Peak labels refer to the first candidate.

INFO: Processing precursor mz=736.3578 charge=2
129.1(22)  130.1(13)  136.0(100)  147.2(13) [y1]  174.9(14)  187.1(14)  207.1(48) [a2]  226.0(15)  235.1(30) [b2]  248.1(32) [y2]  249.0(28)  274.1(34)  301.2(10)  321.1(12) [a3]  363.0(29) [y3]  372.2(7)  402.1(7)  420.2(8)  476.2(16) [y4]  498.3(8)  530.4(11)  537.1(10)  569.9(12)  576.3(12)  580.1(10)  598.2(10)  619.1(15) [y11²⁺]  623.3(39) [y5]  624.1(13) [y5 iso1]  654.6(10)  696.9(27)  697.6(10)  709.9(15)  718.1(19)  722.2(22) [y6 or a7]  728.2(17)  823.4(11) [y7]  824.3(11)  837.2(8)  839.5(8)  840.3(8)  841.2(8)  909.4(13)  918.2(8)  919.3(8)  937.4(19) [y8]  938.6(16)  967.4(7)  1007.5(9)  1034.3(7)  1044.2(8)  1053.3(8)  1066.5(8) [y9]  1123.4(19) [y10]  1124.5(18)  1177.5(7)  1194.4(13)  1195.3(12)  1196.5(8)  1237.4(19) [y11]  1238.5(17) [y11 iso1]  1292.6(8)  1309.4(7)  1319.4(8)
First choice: YANGENTVFIDTK (99%)
Modified residues: none; Intensity explained: 35%; Cleavages seen: 10 of 12; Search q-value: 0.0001; Neutral mass: 1470.701 Da; Order not shown by the fragments: Y1-A2, T7-V8

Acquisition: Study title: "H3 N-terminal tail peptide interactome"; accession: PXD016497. The sample analysed here came from Xenopus laevis. The peptides come from proteins digested with trypsin. Instrument = Orbitrap Fusion; fragmentation = HCD. Fragments were measured at unit resolution, so match them within 0.5 m/z.